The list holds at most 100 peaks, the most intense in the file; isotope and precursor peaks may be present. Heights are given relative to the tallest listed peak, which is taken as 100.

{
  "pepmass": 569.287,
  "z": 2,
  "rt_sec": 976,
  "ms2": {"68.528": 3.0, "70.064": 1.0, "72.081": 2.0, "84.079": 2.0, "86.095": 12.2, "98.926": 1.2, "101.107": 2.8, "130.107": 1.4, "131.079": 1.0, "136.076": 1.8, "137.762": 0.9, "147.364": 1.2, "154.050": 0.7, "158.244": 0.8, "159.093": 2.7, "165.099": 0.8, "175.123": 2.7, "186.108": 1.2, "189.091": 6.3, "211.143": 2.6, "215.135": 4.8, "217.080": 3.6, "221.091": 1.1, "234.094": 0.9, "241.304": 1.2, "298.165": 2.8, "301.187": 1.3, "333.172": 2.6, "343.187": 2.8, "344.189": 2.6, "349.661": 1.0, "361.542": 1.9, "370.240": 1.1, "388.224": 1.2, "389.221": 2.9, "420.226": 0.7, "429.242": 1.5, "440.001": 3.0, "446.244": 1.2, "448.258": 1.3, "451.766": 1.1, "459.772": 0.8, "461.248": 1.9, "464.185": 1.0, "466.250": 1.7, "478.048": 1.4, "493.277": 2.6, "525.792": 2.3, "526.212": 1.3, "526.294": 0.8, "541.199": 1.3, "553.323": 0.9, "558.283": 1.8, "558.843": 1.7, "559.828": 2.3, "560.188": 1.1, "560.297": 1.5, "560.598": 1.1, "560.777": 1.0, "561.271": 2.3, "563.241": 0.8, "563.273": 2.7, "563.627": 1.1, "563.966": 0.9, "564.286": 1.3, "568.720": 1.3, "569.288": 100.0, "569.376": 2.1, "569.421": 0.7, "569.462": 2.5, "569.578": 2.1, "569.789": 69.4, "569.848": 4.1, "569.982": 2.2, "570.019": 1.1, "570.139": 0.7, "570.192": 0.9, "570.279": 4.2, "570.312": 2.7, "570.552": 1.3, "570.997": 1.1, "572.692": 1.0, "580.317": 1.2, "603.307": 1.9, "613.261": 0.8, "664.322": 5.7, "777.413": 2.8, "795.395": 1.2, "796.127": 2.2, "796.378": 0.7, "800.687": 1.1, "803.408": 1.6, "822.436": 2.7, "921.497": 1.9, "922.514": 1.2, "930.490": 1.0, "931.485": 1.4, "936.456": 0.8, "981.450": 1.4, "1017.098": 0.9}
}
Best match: RWPISYC[Carbamidomethyl]R
Est. probability: 0.98
PTMs: carbamidomethylation on C7 | Chemical formula: C51H76N16O12S | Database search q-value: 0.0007 | Stretches of unproven order: S5-Y6, C7-R8
Ion assignments: 70.064 imm. P; 86.095 imm. L/I; 136.076 imm. Y; 159.093 imm. W; 343.187 b2; 349.661 y5++; 553.323 b4; 560.777 prec-NH3++; 569.288 prec++; 795.395 y6; 803.408 b6; 981.450 y7
Probably co-isolated: LKQSDSGTLITDVSSR, charge 3, m/z 569.63; its peaks: 563.273 y5; 664.322 y6; 777.413 y7; 930.490 b9

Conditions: The material is from Equus caballus. Protease for the digest: trypsin. The data were collected using CID fragmentation.